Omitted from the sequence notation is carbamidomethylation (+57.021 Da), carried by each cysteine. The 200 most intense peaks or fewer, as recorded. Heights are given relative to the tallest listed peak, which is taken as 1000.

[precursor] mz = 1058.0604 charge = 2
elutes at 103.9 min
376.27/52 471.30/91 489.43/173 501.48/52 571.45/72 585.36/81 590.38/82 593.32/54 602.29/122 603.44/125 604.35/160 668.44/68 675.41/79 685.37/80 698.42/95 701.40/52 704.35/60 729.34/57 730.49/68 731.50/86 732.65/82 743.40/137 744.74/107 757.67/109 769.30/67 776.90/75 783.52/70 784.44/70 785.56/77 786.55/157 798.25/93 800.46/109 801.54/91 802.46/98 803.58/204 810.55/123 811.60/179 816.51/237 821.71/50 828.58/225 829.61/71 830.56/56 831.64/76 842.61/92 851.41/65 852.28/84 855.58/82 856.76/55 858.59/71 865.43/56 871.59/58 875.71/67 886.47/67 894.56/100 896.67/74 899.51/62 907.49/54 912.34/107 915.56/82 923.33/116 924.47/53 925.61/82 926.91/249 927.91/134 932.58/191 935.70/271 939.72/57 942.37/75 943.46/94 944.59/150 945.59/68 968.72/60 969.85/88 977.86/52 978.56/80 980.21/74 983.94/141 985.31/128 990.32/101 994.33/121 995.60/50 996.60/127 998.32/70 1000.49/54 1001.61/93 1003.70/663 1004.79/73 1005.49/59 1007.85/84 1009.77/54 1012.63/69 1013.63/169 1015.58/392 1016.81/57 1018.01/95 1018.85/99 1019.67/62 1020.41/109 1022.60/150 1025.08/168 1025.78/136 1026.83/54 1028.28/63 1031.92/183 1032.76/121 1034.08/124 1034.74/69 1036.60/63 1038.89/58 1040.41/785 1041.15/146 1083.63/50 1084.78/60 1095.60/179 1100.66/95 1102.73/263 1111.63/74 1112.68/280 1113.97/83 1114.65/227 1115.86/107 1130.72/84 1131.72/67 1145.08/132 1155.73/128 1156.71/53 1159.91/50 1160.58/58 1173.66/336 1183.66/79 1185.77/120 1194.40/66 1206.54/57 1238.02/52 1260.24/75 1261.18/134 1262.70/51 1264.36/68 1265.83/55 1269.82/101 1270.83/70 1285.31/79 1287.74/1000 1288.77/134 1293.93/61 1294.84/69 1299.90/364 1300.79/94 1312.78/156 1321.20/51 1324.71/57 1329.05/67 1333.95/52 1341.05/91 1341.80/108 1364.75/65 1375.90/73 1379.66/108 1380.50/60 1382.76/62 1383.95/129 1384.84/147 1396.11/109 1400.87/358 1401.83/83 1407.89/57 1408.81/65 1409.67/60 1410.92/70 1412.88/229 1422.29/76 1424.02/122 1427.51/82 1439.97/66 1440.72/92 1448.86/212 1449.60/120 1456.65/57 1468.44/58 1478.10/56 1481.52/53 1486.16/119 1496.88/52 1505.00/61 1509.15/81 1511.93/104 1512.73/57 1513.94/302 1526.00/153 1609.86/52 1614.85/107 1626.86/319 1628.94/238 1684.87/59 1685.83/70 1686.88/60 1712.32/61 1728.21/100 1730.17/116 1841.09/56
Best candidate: no reliable match
Precursor neutral mass: 2114.106 Da

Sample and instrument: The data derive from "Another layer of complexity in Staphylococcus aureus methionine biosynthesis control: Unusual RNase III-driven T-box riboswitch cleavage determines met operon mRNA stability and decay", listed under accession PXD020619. Sample: Staphylococcus aureus subsp. aureus str. Newman. Digestion protease: trypsin. Peptide fragmentation: CID. Expect fragment mass errors of up to 0.5 m/z.